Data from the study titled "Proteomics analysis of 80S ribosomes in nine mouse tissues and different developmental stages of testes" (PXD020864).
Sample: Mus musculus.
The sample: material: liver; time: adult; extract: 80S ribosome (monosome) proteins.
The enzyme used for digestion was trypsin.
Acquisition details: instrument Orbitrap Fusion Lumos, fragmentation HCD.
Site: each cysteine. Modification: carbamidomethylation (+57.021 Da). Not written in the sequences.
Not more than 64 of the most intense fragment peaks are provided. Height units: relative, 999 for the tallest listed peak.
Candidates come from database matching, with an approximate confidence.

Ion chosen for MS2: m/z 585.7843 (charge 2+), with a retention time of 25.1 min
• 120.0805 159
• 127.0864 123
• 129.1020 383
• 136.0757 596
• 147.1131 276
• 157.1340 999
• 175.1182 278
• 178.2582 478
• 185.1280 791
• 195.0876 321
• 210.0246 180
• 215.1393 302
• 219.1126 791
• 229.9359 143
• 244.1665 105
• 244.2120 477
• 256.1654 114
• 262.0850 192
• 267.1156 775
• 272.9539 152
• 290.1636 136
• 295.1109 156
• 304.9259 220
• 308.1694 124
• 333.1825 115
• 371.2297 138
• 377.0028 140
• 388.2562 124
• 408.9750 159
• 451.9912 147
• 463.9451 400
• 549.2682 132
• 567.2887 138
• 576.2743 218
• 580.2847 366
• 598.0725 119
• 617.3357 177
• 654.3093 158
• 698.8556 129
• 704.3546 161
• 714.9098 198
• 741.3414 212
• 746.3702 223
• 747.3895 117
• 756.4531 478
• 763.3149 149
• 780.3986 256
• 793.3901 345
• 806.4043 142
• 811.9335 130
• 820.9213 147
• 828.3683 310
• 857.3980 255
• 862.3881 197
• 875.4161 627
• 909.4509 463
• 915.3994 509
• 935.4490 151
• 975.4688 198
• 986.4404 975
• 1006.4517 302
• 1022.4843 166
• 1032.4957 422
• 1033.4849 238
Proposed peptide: ALASSSSFSDAK 99%
Formula: C49H79N13O20
Monoisotopic mass: 1169.5564 Da
Mass error: -2.0 ppm
Matched intensity: 29%
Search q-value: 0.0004
Protein match: Nostrin (Nostrin, Q6WKZ7)
Ions assigned: 120.08 (Imm-F), 129.10 (y1-H2O), 147.11 (y1), 157.13 (a2), 185.13 (b2), 256.17 (b3), 549.27 (y5-H2O), 654.31 (y6), 741.34 (y7), 828.37 (y8), 915.40 (y9), 986.44 (y10), 1006.45 (b11-H2O)